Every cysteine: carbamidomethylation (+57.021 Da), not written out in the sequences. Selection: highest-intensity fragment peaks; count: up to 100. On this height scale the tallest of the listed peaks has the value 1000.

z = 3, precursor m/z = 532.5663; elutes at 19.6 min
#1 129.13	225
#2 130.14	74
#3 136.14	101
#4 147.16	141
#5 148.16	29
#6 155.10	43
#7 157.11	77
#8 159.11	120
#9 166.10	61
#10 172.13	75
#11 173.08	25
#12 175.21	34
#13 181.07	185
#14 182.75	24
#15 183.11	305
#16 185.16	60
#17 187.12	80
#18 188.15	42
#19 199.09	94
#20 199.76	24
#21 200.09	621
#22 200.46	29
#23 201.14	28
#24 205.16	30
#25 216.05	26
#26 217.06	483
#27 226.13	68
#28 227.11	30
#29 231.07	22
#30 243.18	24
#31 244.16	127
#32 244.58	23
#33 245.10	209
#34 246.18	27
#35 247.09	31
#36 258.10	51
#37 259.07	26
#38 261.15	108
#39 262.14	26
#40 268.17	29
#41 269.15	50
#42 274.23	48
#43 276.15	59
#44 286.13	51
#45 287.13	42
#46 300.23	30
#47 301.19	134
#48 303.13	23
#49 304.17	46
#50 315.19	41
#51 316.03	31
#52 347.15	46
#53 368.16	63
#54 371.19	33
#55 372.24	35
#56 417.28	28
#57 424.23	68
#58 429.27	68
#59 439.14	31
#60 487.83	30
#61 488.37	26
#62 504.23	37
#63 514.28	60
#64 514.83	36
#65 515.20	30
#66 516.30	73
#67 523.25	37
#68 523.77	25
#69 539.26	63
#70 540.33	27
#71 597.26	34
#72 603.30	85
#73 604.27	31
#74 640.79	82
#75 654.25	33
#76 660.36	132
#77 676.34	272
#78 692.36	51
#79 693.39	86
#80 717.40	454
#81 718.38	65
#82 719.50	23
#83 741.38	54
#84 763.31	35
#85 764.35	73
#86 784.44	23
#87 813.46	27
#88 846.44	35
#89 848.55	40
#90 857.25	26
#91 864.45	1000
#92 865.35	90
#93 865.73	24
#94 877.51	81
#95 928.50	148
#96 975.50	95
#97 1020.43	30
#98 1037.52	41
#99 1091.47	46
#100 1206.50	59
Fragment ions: {"147.16": "y1 +K", "261.15": "y2 +N", "424.23": "y3 +Y", "539.26": "y4 +D", "654.25": "y5 +D", "741.38": "y6 +S", "1037.52": "y10", "640.79": "y12++ +SR", "676.34": "y13++ +A", "245.10": "b2 +DE", "784.44": "b8", "129.13": "y1-H2O", "244.16": "y2-NH3", "217.06": "a2", "136.14": "imm Y", "540.33": "y4 isotope"}
Match: DEASRPAGASDDYNK
Confidence: 99%
PTMs: none; Chemical formula: C64H98N20O28; Calculated mass: 1594.6859 Da; Precursor error: -5.6 ppm; Backbone bonds with an ion: 10 of 14; Taxon: Prymnesium parvum; Precursor neutral mass: 1594.677 Da

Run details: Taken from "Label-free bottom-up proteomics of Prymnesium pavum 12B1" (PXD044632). Sample source (organism): Prymnesium parvum. Sample details: strain: 12B1; material: lyophilized cell pellet; extract: tryptic peptides (urea/SDS lysate). The protein sample was treated with trypsin for digestion. Tandem mass spectra were obtained on Orbitrap Fusion by means of HCD fragmentation. MS2 resolution: low (0.5 m/z tolerance).